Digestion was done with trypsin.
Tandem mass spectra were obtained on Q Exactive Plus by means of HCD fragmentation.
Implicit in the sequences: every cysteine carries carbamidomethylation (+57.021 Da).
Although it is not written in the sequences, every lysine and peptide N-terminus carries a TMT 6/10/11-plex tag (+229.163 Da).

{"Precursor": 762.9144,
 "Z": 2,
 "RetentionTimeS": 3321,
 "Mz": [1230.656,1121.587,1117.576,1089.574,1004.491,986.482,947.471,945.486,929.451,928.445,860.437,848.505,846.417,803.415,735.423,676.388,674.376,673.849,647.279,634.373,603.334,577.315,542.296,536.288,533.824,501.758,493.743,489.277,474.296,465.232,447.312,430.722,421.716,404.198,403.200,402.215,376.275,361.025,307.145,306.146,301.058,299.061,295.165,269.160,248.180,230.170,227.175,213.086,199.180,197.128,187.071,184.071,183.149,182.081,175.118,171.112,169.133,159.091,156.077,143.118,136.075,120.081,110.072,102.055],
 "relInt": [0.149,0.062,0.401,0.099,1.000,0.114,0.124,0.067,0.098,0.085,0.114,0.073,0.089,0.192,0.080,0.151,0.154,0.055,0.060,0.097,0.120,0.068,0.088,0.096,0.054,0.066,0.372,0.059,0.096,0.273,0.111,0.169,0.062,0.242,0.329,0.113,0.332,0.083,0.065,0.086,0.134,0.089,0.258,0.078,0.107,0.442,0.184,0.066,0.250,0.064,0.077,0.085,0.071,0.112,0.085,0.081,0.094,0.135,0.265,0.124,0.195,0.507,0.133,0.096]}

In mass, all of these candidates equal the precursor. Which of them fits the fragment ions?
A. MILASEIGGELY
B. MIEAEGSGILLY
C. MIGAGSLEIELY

B, that is, MIEAEGSGILLY.

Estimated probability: 99%
Assignments: 102.055 imm E, 136.075 imm Y, 182.081 y1, 230.170 whole tag, 295.165 y2, 474.296 b2, 603.334 b3, 674.376 b4, 803.415 b5, 860.437 b6, 929.451 b7-H2O, 947.471 b7, 986.482 b8-H2O, 1004.491 b8, 1089.574 a9, 1117.576 b9, 1230.656 b10